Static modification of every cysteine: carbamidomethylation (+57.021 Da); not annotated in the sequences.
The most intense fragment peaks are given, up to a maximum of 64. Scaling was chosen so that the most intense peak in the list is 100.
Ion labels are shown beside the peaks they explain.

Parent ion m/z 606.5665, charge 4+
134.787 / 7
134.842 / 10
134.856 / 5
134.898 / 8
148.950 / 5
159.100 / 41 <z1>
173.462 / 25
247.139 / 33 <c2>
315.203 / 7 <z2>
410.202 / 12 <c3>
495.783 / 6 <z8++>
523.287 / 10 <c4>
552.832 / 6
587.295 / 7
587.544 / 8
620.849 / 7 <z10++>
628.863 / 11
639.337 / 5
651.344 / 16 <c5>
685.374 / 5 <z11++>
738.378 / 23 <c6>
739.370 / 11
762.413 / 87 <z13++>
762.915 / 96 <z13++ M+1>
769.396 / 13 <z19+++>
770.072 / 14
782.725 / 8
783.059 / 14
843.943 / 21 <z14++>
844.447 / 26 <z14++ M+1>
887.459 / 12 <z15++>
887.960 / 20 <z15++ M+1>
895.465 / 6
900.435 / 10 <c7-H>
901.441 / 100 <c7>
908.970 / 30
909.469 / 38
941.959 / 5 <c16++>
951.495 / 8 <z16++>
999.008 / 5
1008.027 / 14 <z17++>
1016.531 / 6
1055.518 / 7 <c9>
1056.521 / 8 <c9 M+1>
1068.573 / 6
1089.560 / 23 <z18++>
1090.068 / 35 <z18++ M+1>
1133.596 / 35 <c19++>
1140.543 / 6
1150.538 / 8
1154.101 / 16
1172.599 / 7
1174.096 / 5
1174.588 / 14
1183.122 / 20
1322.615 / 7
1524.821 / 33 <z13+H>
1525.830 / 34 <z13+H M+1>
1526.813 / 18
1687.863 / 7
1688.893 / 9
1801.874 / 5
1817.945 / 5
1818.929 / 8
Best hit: TQYLQSYGPEHLLTFSNLRR
Probability correct: 0.99
Calculated mass: 2422.2393 Da
Precursor mass error: -1.0 ppm
Share of listed intensity explained: 67%
From protein: Vacuolar protein sorting-associated protein 33B (Vps33b, P59016)
Protein positions: 420-439

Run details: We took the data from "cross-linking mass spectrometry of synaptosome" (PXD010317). Organism(s): Mus musculus. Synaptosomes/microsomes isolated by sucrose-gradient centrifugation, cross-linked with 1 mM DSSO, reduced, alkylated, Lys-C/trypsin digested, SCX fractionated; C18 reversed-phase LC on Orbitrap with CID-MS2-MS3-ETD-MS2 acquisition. Experimental condition: run type: fraction series; strain: C57BL/6; material: hippocampus; extract: synaptosome fraction; treatment: DSSO cross-linking; fraction: SCX fraction 19. The digesting enzyme was trypsin. Data were collected with ETD fragmentation on LTQ Orbitrap Elite.